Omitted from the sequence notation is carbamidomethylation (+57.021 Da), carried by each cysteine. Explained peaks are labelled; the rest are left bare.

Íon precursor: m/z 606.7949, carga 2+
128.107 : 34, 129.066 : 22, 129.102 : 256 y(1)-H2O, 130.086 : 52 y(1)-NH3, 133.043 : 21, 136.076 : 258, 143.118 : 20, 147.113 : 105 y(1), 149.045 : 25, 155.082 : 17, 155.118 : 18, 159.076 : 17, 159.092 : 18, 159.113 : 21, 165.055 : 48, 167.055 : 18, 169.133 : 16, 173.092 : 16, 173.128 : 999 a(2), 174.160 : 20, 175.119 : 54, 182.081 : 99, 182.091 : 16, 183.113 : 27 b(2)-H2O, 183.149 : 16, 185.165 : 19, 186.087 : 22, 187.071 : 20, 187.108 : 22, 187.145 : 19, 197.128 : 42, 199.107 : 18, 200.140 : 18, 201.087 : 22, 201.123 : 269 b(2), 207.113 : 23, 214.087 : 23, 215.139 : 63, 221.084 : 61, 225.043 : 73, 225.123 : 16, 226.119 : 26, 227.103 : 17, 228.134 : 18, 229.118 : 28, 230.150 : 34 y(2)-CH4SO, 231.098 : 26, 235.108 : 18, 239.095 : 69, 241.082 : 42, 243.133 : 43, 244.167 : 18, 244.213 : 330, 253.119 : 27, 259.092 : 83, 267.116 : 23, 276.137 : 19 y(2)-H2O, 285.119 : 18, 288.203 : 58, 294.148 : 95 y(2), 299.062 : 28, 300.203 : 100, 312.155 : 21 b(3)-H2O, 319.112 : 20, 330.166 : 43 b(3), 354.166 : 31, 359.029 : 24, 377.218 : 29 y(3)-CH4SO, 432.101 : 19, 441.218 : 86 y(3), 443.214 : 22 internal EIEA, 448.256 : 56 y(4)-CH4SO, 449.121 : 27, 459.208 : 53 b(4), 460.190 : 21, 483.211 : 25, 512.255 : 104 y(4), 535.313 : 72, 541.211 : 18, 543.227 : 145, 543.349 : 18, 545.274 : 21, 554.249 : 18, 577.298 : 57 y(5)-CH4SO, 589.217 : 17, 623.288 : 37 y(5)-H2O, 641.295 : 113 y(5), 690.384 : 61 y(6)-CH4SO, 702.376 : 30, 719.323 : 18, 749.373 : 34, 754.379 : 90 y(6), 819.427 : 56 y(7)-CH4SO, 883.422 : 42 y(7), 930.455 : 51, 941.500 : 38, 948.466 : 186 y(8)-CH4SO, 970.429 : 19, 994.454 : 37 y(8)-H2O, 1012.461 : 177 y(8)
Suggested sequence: TVEEIEAFM[+15.9949]K (99%)
Mods: oxidation on M9
Formula: C53H85N11O19S
Calculated monoisotopic mass: 1211.5744 Da
Explained intensity: 52%
Bonds covered: 8 of 9
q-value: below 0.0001

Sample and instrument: The sample originates from Entamoeba histolytica HM-1:IMSS. Conditions of this sample: strain: HM-1:IMSS; material: trophozoites; genotype: HA-EhRacM overexpression; treatment: DSP crosslinking; medium: BIS medium; extract: anti-HA co-immunoprecipitation eluate. Proteins were cut into peptides with trypsin. The peptides were measured on Orbitrap Fusion Lumos.